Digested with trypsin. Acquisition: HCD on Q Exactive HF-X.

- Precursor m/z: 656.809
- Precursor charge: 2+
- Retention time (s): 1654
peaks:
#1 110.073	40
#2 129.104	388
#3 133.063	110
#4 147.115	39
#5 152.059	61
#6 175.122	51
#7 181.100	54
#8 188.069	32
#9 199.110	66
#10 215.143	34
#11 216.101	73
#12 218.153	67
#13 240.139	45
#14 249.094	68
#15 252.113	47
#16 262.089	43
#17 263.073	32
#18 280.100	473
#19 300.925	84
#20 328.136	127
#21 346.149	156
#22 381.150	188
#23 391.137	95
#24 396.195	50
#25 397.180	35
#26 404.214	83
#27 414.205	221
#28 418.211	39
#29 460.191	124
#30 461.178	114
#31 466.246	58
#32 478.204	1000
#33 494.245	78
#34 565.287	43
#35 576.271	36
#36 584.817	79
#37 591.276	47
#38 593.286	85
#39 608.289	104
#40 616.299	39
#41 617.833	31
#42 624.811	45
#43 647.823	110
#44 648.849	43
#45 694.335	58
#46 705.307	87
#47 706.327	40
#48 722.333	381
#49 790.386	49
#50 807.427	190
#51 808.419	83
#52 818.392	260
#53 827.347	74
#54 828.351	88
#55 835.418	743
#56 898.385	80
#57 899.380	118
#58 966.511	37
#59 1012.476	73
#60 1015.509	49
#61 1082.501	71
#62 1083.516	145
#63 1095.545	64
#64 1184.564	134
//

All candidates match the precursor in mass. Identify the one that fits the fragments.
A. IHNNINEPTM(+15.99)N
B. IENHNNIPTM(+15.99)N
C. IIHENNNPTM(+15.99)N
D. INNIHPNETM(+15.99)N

It is B, IENHNNIPTM(+15.99)N. Number of matched b and y ions: 6 for A, 9 for B, 6 for C and 3 for D.

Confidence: confident
Explained peaks: 110.073 (immonium H) | 133.063 (y1) | 181.100 (internal PT-H2O) | 199.110 (internal PT) | 215.143 (a2) | 216.101 (y2-CH4SO) | 249.094 (internal TM(+15.99)) | 252.113 (internal NH) | 262.089 (y2-H2O) | 263.073 (y2-NH3) | 280.100 (y2) | 328.136 (internal PTM(+15.99)-H2O) | 346.149 (internal PTM(+15.99)) | 381.150 (y3) | 414.205 (y4-CH4SO) | 418.211 (b7++) | 460.191 (y4-H2O) | 461.178 (y4-NH3) | 466.246 (a4) | 478.204 (y4) | 494.245 (b4) | 608.289 (b5) | 624.811 (precursor-CH4SO++) | 694.335 (a6) | 705.307 (b6-NH3) | 722.333 (b6) | 807.427 (a7) | 818.392 (b7-NH3) | 835.418 (b7) | 1015.509 (b9-H2O)